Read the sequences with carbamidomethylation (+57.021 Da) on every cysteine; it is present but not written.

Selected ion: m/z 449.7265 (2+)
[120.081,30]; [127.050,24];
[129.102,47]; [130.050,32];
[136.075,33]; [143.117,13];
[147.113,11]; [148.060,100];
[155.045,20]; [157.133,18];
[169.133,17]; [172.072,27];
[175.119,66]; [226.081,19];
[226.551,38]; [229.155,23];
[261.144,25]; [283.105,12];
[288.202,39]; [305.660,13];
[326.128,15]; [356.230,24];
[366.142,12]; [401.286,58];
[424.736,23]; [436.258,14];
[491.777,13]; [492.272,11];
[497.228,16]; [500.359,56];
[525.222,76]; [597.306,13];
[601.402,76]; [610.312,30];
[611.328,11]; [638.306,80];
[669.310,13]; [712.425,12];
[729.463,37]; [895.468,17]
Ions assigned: y1 = 148.06; b7 = 638.31; b6 = 525.22; y1-H2O = 130.05; a7 = 610.31; y2 = 261.14; a6 = 497.23; b3 = 326.13
First choice: MGHAGAIIE (0.98)
PTMs: none
Calculated mass: 897.4378 Da
Precursor mass error: +0.7 ppm
Intensity explained: 31%
Cleavages seen: 4 of 8
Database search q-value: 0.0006
Protein: Succinyl-CoA synthetase, alpha subunit (Ferpe_0306, H9UAA4)
Residues: 241-249
Neutral mass: 897.438 Da
Specificity: one end was not made by the enzyme

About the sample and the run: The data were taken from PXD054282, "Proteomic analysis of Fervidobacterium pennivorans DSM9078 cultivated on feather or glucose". Sample origin: Fervidobacterium pennivorans DSM 9078. Recorded for this sample: strain: DSM 9078; genome: CP003260. Digestion: trypsin. Acquisition was done on Orbitrap Exploris 480.